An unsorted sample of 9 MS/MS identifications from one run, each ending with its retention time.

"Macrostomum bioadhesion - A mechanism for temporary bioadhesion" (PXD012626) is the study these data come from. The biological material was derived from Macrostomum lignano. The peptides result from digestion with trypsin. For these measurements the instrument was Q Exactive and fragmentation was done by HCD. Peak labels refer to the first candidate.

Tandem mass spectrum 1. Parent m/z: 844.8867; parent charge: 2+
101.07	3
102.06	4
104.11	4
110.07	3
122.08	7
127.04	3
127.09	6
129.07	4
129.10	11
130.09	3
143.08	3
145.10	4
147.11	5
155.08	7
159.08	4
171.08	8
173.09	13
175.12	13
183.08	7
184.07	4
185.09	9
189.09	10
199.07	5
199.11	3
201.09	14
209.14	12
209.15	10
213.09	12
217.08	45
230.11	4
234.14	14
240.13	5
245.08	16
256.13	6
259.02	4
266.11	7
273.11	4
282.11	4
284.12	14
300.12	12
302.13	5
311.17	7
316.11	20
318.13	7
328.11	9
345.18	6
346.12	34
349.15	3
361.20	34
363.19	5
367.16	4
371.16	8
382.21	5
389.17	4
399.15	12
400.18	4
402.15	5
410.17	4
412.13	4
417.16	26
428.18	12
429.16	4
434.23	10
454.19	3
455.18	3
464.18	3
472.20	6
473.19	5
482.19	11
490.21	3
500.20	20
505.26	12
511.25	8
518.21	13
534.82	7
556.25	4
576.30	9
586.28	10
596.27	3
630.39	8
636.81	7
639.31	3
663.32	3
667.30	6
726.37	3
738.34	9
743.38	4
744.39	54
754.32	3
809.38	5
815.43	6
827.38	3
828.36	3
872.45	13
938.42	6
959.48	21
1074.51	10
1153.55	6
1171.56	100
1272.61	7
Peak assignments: 147.11 [y1], 234.14 [y2], 363.19 [y3], 434.23 [y4], 505.26 [y5], 576.30 [y6], 744.39 [y8], 815.43 [y9], 872.45 [y10], 959.48 [y11], 1074.51 [y12], 1171.56 [y13], 586.28 [y13 2+], 1272.61 [y14], 636.81 [y14 2+], 217.08 [b2], 346.12 [b3], 417.16 [b4], 518.21 [b5], 129.10 [y1-H2O], 130.09 [y1-NH3], 345.18 [y3-H2O], 1153.55 [y13-H2O], 663.32 [y15-H2O 2+], 199.07 [b2-H2O], 328.11 [b3-H2O], 399.15 [b4-H2O], 500.20 [b5-H2O], 189.09 [a2], 318.13 [a3], 389.17 [a4], 490.21 [a5], 101.07 [GA-CO internal], 129.07 [GA internal], 143.08 [AA internal], 145.10 [AT-CO internal], 155.08 [AT-H2O internal], 173.09 [AT internal], 183.08 [EA-H2O internal], 185.09 [PD-CO internal], 199.11 [TP internal], 201.09 [EA internal], 213.09 [PD internal], 240.13 [APA internal], 245.08 [DE internal], 282.11 [PDS-H2O internal], 284.12 [EAT-H2O internal], 300.12 [PDS internal], 302.13 [EAT internal], 311.17 [APAA internal], 316.11 [DEA internal], 382.21 [PAAAA internal], 428.18 [PDSGA internal], 511.25 [PAAAAE internal], 102.06 [imm E]
Sequence: TDEATPDSGAPAAAAESK
How sure: 99%
Elution time: 22.3 minutes

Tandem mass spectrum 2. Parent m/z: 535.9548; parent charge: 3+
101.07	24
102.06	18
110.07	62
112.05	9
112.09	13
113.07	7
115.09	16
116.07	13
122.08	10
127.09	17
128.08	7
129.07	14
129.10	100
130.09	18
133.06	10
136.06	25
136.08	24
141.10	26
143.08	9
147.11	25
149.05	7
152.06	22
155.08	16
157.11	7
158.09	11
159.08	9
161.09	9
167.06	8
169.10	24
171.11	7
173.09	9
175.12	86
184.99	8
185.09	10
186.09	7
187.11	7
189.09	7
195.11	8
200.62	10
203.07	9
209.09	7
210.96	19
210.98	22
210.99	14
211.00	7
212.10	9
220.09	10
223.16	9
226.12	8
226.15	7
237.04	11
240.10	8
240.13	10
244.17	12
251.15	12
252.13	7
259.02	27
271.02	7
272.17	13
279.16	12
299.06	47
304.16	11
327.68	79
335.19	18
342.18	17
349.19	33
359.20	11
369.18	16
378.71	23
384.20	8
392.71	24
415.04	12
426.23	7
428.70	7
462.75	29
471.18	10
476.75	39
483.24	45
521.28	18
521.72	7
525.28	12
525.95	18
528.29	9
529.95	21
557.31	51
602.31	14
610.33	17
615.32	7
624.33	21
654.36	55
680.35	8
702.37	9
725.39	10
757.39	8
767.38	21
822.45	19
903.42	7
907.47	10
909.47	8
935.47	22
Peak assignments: 175.12 [y1], 359.20 [y3], 557.31 [y5], 279.16 [y5 2+], 654.36 [y6], 327.68 [y6 2+], 822.45 [y8], 909.47 [y9], 200.62 [b3 2+], 349.19 [b6 2+], 392.71 [b7 2+], 476.75 [b9 2+], 525.28 [b10 2+], 624.33 [b12 2+], 157.11 [y1-H2O], 158.09 [y1-NH3], 342.18 [y3-NH3], 680.35 [b6-NH3], 767.38 [b7-NH3], 384.20 [b7-NH3 2+], 935.47 [b9-NH3], 615.32 [b12-H2O 2+], 529.95 [prec-H2O 3+], 102.06 [imm E], 112.09 [imm R-NH3]
Sequence: SRRPAESPAPPTPSR
How sure: 99%
Elution time: 18.0 minutes

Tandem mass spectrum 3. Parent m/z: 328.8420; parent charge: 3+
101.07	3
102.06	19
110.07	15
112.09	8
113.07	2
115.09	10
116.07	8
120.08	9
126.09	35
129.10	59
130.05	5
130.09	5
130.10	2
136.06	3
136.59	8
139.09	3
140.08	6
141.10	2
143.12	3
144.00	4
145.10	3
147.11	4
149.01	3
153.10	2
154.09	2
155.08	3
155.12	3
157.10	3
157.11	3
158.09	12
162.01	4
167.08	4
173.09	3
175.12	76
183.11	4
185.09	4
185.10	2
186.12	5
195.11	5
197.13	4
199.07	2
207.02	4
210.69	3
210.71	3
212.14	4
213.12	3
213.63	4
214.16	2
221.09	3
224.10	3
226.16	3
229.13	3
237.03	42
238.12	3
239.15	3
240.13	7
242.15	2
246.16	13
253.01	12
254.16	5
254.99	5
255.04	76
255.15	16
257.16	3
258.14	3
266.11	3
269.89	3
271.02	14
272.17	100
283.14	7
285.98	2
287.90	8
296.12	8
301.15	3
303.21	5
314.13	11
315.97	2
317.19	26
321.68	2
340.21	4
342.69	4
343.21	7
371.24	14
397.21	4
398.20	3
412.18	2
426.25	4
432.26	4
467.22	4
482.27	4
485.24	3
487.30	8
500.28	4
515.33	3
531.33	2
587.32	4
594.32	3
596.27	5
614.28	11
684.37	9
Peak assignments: 175.12 [y1], 272.17 [y2], 136.59 [y2 2+], 371.24 [y3], 186.12 [y3 2+], 500.28 [y4], 587.32 [y5], 684.37 [y6], 342.69 [y6 2+], 301.15 [b3], 398.20 [b4], 485.24 [b5], 614.28 [b6], 157.11 [y1-H2O], 158.09 [y1-NH3], 254.16 [y2-H2O], 255.15 [y2-NH3], 482.27 [y4-H2O], 283.14 [b3-H2O], 467.22 [b5-H2O], 596.27 [b6-H2O], 296.12 [PSE-H2O internal], 314.13 [PSE internal], 102.06 [imm E], 112.09 [imm R-NH3]
Sequence: DGKPSEVPR
How sure: 99%
Elution time: 16.4 minutes

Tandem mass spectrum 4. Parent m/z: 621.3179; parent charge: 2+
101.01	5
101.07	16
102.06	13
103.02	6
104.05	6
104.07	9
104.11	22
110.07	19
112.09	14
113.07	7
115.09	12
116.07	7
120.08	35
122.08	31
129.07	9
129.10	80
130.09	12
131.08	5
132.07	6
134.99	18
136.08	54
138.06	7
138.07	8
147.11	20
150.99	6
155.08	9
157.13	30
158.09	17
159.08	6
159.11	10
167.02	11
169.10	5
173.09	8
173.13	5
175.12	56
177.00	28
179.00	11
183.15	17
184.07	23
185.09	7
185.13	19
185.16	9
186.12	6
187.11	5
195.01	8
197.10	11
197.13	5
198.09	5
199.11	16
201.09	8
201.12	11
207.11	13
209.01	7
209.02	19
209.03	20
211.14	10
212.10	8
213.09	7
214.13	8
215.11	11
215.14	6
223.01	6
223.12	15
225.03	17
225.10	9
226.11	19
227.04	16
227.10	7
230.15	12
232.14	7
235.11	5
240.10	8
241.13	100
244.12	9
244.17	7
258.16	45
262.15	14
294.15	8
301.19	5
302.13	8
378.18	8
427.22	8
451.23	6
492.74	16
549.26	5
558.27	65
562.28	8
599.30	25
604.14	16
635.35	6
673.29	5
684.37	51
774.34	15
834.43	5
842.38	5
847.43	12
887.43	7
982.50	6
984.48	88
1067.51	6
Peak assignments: 175.12 [y1], 232.14 [y2], 558.27 [y4], 673.29 [y5], 774.34 [y6], 887.43 [y7], 984.48 [y8], 492.74 [y8 2+], 258.16 [b2], 684.37 [b6], 847.43 [b7], 1067.51 [b9], 158.09 [y1-NH3], 214.13 [y2-H2O], 215.11 [y2-NH3], 378.18 [y3-NH3], 562.28 [y9-NH3 2+], 241.13 [b2-NH3], 427.22 [PLTD internal], 112.09 [imm R-NH3], 136.08 [imm Y]
Sequence: TRPLTDYYGR
How sure: 99%
Elution time: 28.2 minutes

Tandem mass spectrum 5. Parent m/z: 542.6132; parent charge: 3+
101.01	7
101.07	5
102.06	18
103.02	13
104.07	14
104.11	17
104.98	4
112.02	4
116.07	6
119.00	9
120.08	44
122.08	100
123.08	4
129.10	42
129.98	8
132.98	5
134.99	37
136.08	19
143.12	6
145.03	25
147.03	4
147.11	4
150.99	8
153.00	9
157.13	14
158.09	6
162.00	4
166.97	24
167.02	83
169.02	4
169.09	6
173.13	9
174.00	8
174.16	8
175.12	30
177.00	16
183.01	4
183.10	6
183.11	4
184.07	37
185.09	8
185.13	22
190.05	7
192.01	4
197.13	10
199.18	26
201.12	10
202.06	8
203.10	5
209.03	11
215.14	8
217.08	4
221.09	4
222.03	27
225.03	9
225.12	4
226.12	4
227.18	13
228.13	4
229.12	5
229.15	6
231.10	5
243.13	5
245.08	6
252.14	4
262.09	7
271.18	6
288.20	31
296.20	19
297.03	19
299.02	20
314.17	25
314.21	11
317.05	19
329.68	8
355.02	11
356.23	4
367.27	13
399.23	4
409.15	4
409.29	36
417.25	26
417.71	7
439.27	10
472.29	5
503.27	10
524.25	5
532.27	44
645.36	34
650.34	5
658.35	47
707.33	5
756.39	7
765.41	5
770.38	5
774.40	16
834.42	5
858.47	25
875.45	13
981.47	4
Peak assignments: 175.12 [y1], 288.20 [y2], 417.25 [y3], 532.27 [y4], 645.36 [y5], 774.40 [y6], 875.45 [y7], 356.23 [b3], 503.27 [b4], 252.14 [b4 2+], 650.34 [b5], 981.47 [b8], 158.09 [y1-NH3], 271.18 [y2-NH3], 399.23 [y3-H2O], 756.39 [y6-H2O], 439.27 [b4-CH4SO], 243.13 [b4-H2O 2+], 834.42 [b7-H2O], 417.71 [b7-H2O 2+], 409.15 [NM[Oxidation]F internal], 102.06 [imm E], 120.08 [imm F]
Sequence: KLNM[Oxidation]FTTELDELR
How sure: 99%
Elution time: 44.1 minutes

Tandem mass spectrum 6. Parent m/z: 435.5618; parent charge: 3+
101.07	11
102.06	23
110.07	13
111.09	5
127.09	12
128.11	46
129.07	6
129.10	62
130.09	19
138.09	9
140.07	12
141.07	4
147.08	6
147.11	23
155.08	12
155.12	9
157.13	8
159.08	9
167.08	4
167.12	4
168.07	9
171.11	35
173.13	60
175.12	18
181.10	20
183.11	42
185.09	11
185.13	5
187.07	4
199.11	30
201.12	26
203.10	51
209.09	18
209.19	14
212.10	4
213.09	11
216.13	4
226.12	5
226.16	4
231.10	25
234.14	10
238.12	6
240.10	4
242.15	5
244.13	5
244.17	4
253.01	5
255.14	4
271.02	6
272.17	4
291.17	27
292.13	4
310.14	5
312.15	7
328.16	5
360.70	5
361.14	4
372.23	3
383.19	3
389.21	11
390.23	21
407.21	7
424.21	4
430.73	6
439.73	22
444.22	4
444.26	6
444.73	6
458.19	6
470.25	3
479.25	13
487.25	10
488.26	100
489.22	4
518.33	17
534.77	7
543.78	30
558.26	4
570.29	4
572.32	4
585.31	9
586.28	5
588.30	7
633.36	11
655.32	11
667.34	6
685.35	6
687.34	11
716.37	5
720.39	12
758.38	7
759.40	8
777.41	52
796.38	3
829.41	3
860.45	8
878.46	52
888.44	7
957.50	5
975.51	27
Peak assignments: 147.11 [y1], 234.14 [y2], 291.17 [y3], 390.23 [y4], 518.33 [y5], 633.36 [y6], 720.39 [y7], 360.70 [y7 2+], 777.41 [y8], 389.21 [y8 2+], 878.46 [y9], 439.73 [y9 2+], 975.51 [y10], 488.26 [y10 2+], 201.12 [b2], 129.10 [y1-H2O], 130.09 [y1-NH3], 216.13 [y2-H2O], 372.23 [y4-H2O], 759.40 [y8-H2O], 860.45 [y9-H2O], 430.73 [y9-H2O 2+], 957.50 [y10-H2O], 479.25 [y10-H2O 2+], 543.78 [y11-H2O 2+], 183.11 [b2-H2O], 312.15 [b3-H2O], 173.13 [a2], 141.07 [TG-H2O internal], 159.08 [TG internal], 171.11 [PT-CO internal], 181.10 [PT-H2O internal], 199.11 [PT internal], 203.10 [TE-CO internal], 213.09 [TE-H2O internal], 231.10 [TE internal], 244.13 [DK internal], 361.14 [TGSD internal], 458.19 [PTGSD internal], 586.28 [PTGSDK internal], 102.06 [imm E]
Sequence: VTEPTGSDKVGSK
How sure: 99%
Elution time: 16.7 minutes

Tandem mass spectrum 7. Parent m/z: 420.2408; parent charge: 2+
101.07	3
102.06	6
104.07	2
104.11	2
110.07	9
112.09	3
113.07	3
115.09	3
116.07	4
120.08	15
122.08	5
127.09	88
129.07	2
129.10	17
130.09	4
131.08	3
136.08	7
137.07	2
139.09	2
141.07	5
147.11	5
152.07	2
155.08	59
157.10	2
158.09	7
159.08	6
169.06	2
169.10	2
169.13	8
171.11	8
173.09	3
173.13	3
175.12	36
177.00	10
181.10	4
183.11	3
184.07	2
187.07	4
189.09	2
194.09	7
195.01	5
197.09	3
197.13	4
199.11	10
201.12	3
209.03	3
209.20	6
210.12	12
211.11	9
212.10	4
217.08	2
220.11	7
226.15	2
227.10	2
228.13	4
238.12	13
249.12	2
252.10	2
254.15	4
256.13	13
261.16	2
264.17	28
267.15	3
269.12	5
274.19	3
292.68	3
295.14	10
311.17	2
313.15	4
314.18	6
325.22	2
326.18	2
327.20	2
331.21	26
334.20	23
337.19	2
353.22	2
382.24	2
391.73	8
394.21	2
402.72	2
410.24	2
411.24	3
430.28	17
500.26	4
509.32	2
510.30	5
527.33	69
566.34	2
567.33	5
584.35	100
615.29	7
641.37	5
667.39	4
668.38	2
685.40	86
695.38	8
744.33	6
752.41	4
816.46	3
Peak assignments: 175.12 [y1], 274.19 [y2], 331.21 [y3], 430.28 [y4], 527.33 [y5], 264.17 [y5 2+], 584.35 [y6], 292.68 [y6 2+], 685.40 [y7], 391.73 [y8 2+], 155.08 [b2], 256.13 [b3], 313.15 [b4], 158.09 [y1-NH3], 314.18 [y3-NH3], 510.30 [y5-NH3], 567.33 [y6-NH3], 667.39 [y7-H2O], 334.20 [y7-H2O 2+], 137.07 [b2-H2O], 238.12 [b3-H2O], 295.14 [b4-H2O], 127.09 [a2], 228.13 [a3], 411.24 [prec-H2O 2+], 129.10 [VG-CO internal], 131.08 [TG-CO internal], 141.07 [TG-H2O internal], 157.10 [VG internal], 159.08 [TG internal], 169.13 [PV-CO internal], 171.11 [PT-CO internal], 181.10 [PT-H2O internal], 197.13 [PV internal], 199.11 [PT internal], 254.15 [GPV internal], 311.17 [GPVG internal], 353.22 [PVGV internal], 112.09 [imm R-NH3]
Sequence: GPTGPVGVR
How sure: 99%
Elution time: 22.2 minutes

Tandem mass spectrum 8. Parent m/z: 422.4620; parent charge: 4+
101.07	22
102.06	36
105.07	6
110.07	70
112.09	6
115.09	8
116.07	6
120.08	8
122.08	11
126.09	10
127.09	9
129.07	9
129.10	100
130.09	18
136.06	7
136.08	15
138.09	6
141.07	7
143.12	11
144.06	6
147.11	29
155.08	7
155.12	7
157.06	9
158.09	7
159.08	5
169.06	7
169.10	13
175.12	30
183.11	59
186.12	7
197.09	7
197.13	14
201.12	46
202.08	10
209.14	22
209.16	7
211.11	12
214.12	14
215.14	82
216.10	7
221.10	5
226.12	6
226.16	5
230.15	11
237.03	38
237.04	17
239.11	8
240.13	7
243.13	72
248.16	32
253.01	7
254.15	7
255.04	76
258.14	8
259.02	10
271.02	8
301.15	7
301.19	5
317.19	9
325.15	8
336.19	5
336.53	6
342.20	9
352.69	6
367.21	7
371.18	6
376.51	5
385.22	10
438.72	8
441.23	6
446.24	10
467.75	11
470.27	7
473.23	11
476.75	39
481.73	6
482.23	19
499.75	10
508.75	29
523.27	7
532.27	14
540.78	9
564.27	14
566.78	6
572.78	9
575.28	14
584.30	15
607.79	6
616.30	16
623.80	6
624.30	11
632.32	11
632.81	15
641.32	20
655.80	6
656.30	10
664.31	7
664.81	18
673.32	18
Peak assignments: 147.11 [y1], 248.16 [y2], 385.22 [y3], 473.23 [y7 2+], 508.75 [y8 2+], 572.78 [y9 2+], 616.30 [y10 2+], 673.32 [y11 2+], 482.23 [y12 3+], 243.13 [b2], 342.20 [b3], 129.10 [y1-H2O], 130.09 [y1-NH3], 230.15 [y2-H2O], 116.07 [y2-NH3 2+], 367.21 [y3-H2O], 441.23 [y7-CH4SO 2+], 476.75 [y8-CH4SO 2+], 499.75 [y8-H2O 2+], 540.78 [y9-CH4SO 2+], 564.27 [y9-NH3 2+], 584.30 [y10-CH4SO 2+], 607.79 [y10-NH3 2+], 641.32 [y11-CH4SO 2+], 664.31 [y11-H2O 2+], 664.81 [y11-NH3 2+], 215.14 [a2], 301.15 [VNS internal], 101.07 [imm Q], 102.06 [imm E], 110.07 [imm H], 112.09 [imm R-NH3]
Sequence: LEVNSQAM[Oxidation]REQHTK
How sure: 99%
Elution time: 16.6 minutes

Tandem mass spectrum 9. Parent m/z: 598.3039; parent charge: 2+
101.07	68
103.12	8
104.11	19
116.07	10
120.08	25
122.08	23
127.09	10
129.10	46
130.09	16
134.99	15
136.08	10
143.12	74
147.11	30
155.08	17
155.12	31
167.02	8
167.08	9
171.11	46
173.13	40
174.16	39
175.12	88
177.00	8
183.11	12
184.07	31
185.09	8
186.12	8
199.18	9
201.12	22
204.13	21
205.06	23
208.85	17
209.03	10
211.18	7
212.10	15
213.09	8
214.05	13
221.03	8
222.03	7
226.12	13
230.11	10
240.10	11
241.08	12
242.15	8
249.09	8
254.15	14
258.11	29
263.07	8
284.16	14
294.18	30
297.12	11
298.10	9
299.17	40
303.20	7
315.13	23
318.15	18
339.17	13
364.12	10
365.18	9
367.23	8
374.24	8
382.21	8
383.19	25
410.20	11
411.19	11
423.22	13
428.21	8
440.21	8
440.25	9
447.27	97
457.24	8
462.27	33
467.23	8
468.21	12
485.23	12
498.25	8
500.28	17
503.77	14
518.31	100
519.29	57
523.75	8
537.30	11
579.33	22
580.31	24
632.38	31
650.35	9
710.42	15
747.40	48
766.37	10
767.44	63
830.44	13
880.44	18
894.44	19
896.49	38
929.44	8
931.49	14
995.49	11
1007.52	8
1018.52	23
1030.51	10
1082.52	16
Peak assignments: 147.11 [y1], 294.18 [y2], 462.27 [y4], 519.29 [y5], 632.38 [y6], 747.40 [y7], 894.44 [y8], 995.49 [y9], 498.25 [y9 2+], 1082.52 [y10], 201.12 [b2], 129.10 [y1-H2O], 130.09 [y1-NH3], 830.44 [y8-CH4SO], 931.49 [y9-CH4SO], 1018.52 [y10-CH4SO], 183.11 [b2-H2O], 284.16 [b3-H2O], 173.13 [a2], 226.12 [GPA internal], 364.12 [TM[Oxidation]D internal], 383.19 [DLGP internal], 120.08 [imm F]
Sequence: ISTM[Oxidation]DLGPAFK
How sure: 99%
Probable co-eluting peptide: GLQEGIPPLDR (2+, m/z 597.83): 171.11 [b2], 175.12 [y1], 299.17 [b3], 428.21 [b4], 485.23 [b5], 500.28 [y4], 710.42 [y6], 767.44 [y7], 896.49 [y8]
Elution time: 38.0 minutes